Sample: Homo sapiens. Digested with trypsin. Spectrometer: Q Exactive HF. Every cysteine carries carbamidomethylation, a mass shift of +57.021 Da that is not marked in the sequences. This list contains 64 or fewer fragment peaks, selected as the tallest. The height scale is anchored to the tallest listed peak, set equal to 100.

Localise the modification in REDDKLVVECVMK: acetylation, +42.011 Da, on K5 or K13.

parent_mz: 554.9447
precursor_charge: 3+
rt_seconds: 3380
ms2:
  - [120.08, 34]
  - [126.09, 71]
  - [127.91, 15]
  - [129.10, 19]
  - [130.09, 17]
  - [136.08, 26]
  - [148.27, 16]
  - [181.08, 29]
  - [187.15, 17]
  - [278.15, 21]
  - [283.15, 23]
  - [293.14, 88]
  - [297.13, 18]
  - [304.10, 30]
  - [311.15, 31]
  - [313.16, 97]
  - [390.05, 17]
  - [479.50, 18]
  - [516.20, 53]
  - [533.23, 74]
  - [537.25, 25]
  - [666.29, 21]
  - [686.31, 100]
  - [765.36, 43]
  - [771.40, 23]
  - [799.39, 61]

K5 is the site: REDDK[+42.0106]LVVECVMK. The ion evidence from b5 at 686.31, y6 at 765.36 and b6 at 799.39 matches a modified K5 and not a modification on K13.

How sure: 0.99
Annotation:
m/z 126.09: Imm-K(ac)-NH3
m/z 129.10: y1-H2O
m/z 130.09: y1-NH3
m/z 278.15: y2
m/z 516.20: b4
m/z 537.25: y4
m/z 666.29: y5
m/z 686.31: b5
m/z 765.36: y6
m/z 771.40: a6
m/z 799.39: b6